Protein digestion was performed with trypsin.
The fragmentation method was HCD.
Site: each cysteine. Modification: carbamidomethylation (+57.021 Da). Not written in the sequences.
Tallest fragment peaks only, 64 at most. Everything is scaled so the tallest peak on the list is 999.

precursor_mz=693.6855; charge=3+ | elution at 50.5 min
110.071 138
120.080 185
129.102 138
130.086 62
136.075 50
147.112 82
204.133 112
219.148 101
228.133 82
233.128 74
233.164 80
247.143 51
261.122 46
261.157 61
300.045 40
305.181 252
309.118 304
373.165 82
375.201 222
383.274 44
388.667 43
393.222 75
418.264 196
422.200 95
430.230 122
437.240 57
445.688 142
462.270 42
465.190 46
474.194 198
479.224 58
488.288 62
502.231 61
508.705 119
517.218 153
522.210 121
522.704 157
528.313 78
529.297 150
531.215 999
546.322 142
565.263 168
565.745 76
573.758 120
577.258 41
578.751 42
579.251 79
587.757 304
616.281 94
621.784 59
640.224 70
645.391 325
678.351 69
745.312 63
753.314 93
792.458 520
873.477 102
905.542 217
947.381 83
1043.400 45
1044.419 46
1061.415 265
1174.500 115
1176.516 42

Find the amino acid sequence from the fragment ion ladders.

The precursor appears at m/z 693.6855 with charge 3+; its neutral mass is 2078.035 Da.

y-ion ladder, read starting at the C-terminus, from H2O plus a proton (19.018):
y1 147.112: +128.094 = K
y2 204.133: +57.021 = G
y3 305.181: +101.048 = T
y4 418.264: +113.083 = L/I
y5 546.322: +128.058 = Q
y6 645.391: +99.069 = V
y7 792.458: +147.067 = F
y8 905.542: +113.084 = L/I
MH+ - last y ion: 1173.50 = a stretch that the mass alone does not identify

b ladder, starting at 1.007 for a proton, read from the N-terminus:
b ion 309.118: +308.111 = a stretch that the mass alone does not identify
b ion 422.200: +113.082 = L/I
b ion 479.224: +57.024 = G
b ion 616.281: +137.057 = H
b ion 947.381: +331.100 = a stretch that the mass alone does not identify
b ion 1061.415: +114.034 = N
b ion 1174.500: +113.085 = L/I

What the steps support is <gap 308.111>LGH<gap 331.100>NLLFVQLTGK; they leave the rest open. L stands for leucine or isoleucine, which have the same mass.

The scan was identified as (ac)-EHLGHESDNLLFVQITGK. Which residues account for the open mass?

308.111 = (ac)-EH (calculated 308.112)
331.100 = ESD (calculated 331.102)
Calculated mass 2078.043 Da; observed 2078.035 Da.

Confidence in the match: confident
Fragment annotation:
imm(H) 110.071
imm(F) 120.080
y1-H2O 129.102
y1-NH3 130.086
y1 147.112
y2 204.133
int(FV-CO) 219.148
int(NL) 228.133
int(LF-CO) 233.164
int(FV) 247.143
int(LF) 261.157
y3 305.181
b2 309.118
b6++ 373.165
int(FVQ) 375.201
y4 418.264
b3 422.200
b8-H2O++ 465.190
b8++ 474.194
b4 479.224
int(NLLF) 488.288
b9-H2O++ 522.210
b9-NH3++ 522.704
y5-H2O 528.313
y5-NH3 529.297
b9++ 531.215
y5 546.322
b10-H2O++ 578.751
b10++ 587.757
b5 616.281
y6 645.391
y7 792.458
y8 905.542
b8 947.381
b9 1061.415
b10 1174.500